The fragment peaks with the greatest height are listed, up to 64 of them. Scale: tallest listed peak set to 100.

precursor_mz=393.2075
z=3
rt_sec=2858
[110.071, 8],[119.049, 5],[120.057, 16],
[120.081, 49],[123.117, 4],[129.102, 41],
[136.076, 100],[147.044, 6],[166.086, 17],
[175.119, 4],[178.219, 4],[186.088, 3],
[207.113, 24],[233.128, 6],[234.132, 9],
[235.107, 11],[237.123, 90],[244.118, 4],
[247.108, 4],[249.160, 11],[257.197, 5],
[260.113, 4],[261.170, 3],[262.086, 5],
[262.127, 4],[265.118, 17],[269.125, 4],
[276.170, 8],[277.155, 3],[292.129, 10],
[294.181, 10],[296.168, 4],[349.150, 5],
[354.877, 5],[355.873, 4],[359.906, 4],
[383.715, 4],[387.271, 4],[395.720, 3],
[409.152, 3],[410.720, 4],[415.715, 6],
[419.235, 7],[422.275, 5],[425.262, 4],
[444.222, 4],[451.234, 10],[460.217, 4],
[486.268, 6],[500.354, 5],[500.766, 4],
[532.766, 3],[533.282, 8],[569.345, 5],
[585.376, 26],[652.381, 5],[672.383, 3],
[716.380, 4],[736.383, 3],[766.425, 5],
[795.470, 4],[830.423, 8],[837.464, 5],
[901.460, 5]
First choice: IYANM[Oxidation]FKKF, near certain, 99%
Theoretical neutral mass: 1176.6002 Da
Protein: Peptidyl-prolyl cis-trans isomerase FKBP5 (FKBP5, Q13451)
Measured neutral mass: 1176.601 Da
Order taken from the database: none
Fragment matches: y1 166.086, y2 294.181, y3 422.275, y4 569.345, y5 716.380, y6 830.423, y6 2+ 415.715, y7 901.460, y7 2+ 451.234, y8 2+ 532.766, b2 277.155, y2-H2O 276.170, y5-CH4SO 652.381, y6-CH4SO 766.425, y6-CH4SO 2+ 383.715, y7-CH4SO 837.464, y7-CH4SO 2+ 419.235, y8-CH4SO 2+ 500.766, b4-H2O 444.222, a2 249.160, internal-YAN 349.150, internal-NM[Oxidation]F 409.152, immonium F 120.081, immonium Y 136.076

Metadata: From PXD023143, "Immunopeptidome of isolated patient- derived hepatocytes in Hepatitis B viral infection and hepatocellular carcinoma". Sample species: Homo sapiens. Recorded for this sample: extract: HLA-I bound peptides (immunoprecipitation). Peptides analyzed as is, no protease digest. Fragmentation: HCD; instrument: Orbitrap Fusion Lumos.